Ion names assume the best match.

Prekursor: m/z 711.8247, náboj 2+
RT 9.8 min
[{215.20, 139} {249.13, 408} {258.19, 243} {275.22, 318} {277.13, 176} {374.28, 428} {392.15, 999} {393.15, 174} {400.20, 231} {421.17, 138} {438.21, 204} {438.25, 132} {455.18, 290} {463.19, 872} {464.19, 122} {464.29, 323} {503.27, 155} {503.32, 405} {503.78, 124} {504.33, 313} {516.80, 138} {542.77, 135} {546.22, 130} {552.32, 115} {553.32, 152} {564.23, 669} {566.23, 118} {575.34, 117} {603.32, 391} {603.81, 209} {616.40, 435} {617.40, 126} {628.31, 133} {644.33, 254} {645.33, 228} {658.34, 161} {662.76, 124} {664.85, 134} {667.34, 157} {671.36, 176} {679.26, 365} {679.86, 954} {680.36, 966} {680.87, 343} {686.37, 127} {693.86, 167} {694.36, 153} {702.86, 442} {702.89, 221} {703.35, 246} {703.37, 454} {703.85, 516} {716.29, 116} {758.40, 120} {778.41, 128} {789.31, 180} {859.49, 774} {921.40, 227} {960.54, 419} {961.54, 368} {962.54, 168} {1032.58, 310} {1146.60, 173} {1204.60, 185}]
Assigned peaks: 249.13 a(2) | 258.19 y(2)-NH3 | 275.22 y(2) | 277.13 b(2) | 374.28 y(3) | 392.15 b(3) | 393.15 b(3) M+1 | 463.19 b(4) | 464.19 b(4) M+1 | 503.32 y(4) | 546.22 b(5)-H2O | 564.23 b(5) | 616.40 y(5) | 617.40 y(5) M+1 | 679.26 b(6) | 702.86 prec-H2O(2+) | 789.31 b(7)-H2O | 859.49 y(7) | 960.54 y(8) | 1146.60 y(10)
ID: M(ox)EDATDQIEVQK
Confidence: 99%
Could also be: none in contention
Modifications: oxidation on M1; Chemical formula: C57H95N15O25S; Monoisotopic mass: 1421.6344 Da; Share of listed intensity explained: 43%; Backbone bonds with an ion: 9 of 11; Neutral mass: 1421.635 Da; Stretches of unproven order: M1-E2, Q11-K12

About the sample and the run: Sample species: Saccharomyces cerevisiae. Label-free proteomics of vacuoles isolated from wild-type and vps35Δ (retromer-deficient) Saccharomyces cerevisiae BY4741 cells harvested at stationary phase. The aim is to identify retromer cargoes that accumulate on vacuoles when retromer fails and that promote vacuolar membrane curvature linked to lipid droplet degradation. Sample conditions: strain: BY4741; material: isolated vacuoles; genotype: vps35 deletion; time: stationary phase. Enzyme used for proteolysis: trypsin. Fragments were measured at unit resolution, so match them within 0.5 m/z.